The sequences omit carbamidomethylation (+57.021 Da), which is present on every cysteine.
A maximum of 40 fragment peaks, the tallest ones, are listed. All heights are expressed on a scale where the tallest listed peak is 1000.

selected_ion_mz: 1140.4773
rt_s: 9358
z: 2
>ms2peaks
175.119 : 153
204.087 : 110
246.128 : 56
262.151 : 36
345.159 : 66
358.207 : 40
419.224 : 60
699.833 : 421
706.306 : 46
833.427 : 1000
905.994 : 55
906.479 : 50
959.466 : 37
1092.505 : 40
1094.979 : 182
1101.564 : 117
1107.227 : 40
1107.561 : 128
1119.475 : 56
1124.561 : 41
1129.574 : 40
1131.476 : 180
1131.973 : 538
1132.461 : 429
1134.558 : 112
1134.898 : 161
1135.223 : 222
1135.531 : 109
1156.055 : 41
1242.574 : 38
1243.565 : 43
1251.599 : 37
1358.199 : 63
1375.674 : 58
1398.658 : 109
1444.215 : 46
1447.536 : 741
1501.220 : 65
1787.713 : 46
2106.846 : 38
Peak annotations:
ion	m/z
y1 +R	175.119
y2 +S	262.151
y7	833.427
y11	1398.658
y11++	699.833
b3 +CIA	345.159
b11	1447.536
a2	246.128
p-H2O++	1131.476
p-NH3++	1131.973
Proposed peptide: CIAMCMDRYMDAWNTVSR
Probability: 0.90
Mods: only the fixed ones
Formula: C93H146N28O29S5
Theoretical neutral mass: 2278.9414 Da
Error: -0.6 ppm
Explained intensity: 56%
Bond coverage: 5 of 17
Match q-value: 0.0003
Neutral mass: 2278.940 Da

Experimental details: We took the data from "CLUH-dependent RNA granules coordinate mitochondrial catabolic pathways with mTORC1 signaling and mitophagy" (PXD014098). Species sampled: Mus musculus. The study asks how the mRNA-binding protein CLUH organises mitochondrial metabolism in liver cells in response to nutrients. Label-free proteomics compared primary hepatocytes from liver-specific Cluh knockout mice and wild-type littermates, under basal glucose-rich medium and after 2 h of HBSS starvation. Sample details: material: primary hepatocytes; genotype: liver-specific Cluh knockout. Proteins were digested with trypsin. Acquired on Q Exactive with HCD.